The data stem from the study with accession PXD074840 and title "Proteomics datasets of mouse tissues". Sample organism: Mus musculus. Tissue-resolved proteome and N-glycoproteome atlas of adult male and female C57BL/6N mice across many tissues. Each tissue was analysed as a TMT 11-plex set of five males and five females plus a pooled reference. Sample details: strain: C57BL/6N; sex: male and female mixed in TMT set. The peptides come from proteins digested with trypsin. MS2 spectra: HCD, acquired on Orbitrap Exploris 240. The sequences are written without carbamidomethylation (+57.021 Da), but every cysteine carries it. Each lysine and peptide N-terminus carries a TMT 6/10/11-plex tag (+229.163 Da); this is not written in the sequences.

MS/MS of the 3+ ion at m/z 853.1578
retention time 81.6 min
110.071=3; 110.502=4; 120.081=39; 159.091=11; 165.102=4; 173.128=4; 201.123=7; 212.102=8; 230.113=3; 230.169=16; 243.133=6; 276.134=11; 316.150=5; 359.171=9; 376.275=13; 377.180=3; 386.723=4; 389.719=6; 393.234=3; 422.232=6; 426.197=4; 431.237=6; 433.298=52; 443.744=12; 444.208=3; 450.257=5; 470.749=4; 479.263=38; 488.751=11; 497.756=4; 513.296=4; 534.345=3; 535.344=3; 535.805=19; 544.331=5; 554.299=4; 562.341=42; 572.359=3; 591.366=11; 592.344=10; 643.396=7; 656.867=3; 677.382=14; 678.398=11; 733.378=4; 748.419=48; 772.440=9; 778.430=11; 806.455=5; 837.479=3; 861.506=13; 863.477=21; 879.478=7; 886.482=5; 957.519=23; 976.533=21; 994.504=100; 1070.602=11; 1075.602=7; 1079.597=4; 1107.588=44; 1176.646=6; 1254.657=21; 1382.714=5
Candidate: AISAAENAILEVAVIGQSGTGK
Estimated confidence: 99%
Formula: C106[13C]8H195N27[15N]2O36 | Error: -0.5 ppm | Explained intensity: 25% | Protein match: Interferon gamma inducible protein 47 (Ifi47, Q99M59) | Organism: Mus musculus | Neutral mass: 2556.452 Da
Fragment matches:
376.275 → y1
433.298 → y2
534.345 → y3
591.366 → y4
678.398 → y5
806.455 → y6
863.477 → y7
572.359 → b4
643.396 → b5
772.440 → b6
886.482 → b7
957.519 → b8
1070.602 → b9
212.102 → SAA-H2O internal
230.113 → SAA internal
230.169 → tag ion
Further peaks fit a co-eluting peptide: YGINTTDIFQTVDLWEGK (3+), giving b2 450.257, y3 562.341, b4 677.382, y4 748.419, b5 778.430, y5 861.506, b6 879.478, y6 976.533, b7 994.504, y7 1075.602, b8 1107.588, y8 1176.646, b9 1254.657, b10 1382.714